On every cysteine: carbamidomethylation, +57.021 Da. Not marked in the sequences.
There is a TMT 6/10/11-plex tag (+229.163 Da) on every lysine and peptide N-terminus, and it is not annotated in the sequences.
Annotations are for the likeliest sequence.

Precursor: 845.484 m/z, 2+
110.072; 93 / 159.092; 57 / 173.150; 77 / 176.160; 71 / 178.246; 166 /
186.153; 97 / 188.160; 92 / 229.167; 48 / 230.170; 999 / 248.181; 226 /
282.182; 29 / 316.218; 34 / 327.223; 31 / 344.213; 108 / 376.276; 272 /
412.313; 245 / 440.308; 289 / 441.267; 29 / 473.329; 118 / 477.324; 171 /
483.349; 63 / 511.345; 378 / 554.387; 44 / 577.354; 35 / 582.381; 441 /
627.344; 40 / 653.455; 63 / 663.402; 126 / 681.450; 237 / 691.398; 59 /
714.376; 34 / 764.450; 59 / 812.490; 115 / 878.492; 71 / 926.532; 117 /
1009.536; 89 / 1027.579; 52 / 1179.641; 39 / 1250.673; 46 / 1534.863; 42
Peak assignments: 376.276 [y1 +K], 477.324 [y2 +T], 663.402 [y3 +W], 764.450 [y4 +T], 878.492 [y5 +N], 1009.536 [y6 +M], 1179.641 [y8 +AV], 1250.673 [y9 +A], 327.223 [b1 +P], 440.308 [b2 +I], 511.345 [b3 +A], 582.381 [b4 +A], 681.450 [b5 +V], 812.490 [b6 +M], 926.532 [b7 +N], 1027.579 [b8 +T], 412.313 [a2], 483.349 [a3], 554.387 [a4], 653.455 [a5], 159.092 [imm W], 230.170 [whole tag]
Best match: PIAAVMNTWTK
Probability correct: 0.90
Modifications: only the fixed ones; Backbone bonds with an ion: 10 of 10; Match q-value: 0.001; Taxon: Homo sapiens; Precursor neutral mass: 1688.953 Da

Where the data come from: Species of origin: Homo sapiens. The sample: material: secretome (cell culture supernatant). Digestion enzyme: trypsin. Measurements were performed with Q Exactive as the instrument.